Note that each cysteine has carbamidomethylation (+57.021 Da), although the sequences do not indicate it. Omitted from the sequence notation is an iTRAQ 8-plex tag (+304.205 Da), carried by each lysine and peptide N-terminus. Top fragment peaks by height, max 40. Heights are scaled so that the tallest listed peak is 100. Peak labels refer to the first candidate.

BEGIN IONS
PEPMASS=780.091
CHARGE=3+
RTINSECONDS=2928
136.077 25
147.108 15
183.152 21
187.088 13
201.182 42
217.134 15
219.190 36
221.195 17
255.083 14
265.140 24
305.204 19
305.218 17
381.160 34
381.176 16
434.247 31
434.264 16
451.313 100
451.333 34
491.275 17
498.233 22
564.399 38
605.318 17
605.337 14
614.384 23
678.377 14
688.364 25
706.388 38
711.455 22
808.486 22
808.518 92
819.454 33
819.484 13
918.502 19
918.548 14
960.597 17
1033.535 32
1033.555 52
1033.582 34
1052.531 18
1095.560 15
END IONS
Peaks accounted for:
| m/z | ion |
|---|---|
| 136.077 | immonium Y |
| 434.247 | b1 |
| 451.313 | y1 |
| 614.384 | y2 |
| 678.377 | b3 |
| 1052.531 | b7-H2O |
Call: EPFYGATLEELGLYK, probability 0.90
PTMs: only the fixed ones | Chemical formula: C96[13C]14H168N22[15N]2O31 | Monoisotopic mass: 2337.2718 Da | Intensity explained: 20%

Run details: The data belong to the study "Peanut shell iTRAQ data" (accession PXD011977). The origin of the sample is Arachis hypogaea. Sample conditions: run type: fraction series; material: shell; extract: high-pH reversed-phase peptide fraction; itraq channels: mixed treatment conditions. Digestion was done with trypsin. Run on TripleTOF 5600.